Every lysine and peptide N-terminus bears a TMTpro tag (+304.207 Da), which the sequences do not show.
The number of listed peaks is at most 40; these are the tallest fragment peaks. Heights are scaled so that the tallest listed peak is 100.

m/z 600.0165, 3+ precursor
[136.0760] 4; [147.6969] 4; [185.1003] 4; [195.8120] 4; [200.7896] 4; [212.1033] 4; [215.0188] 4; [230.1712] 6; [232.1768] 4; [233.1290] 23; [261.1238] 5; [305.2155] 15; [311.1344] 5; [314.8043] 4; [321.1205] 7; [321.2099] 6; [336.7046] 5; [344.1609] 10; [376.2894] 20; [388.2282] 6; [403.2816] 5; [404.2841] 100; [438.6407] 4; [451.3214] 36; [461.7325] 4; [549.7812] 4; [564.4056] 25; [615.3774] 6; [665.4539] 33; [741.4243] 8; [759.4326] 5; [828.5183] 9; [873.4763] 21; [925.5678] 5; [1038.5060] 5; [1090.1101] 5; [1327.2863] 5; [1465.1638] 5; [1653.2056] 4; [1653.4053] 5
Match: VPNGSNPYTLK, 99%
Molecular formula: C69[13C]14H134N16[15N]4O23
Calculated mass: 1797.0282 Da
Precursor error: -0.3 ppm
Intensity explained: 73%
Bond coverage: 8 of 10
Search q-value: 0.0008
Organism: Mus musculus
Neutral mass: 1797.028 Da
Stretches of unproven order: P2-N3, G4-S5
Labelled peaks: 136.08 = Imm-Y; 212.10 = internal PN; 233.13 = internal PY-CO; 261.12 = internal PY; 305.22 = intact tag; 376.29 = a1; 404.28 = b1; 451.32 = y1; 564.41 = y2; 615.38 = b3; 665.45 = y3; 741.42 = b5-H2O; 759.43 = b5; 828.52 = y4; 873.48 = b6; 925.57 = y5

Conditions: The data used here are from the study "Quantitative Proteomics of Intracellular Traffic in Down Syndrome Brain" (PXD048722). Organism(s): Mus musculus. Experimental condition: strain: Ts65Dn x B6C3F1 offspring; material: cerebral cortex synaptic fraction; extract: Triton-insoluble synaptic fraction. Digest: trypsin. Tandem mass spectra were obtained on Orbitrap Fusion.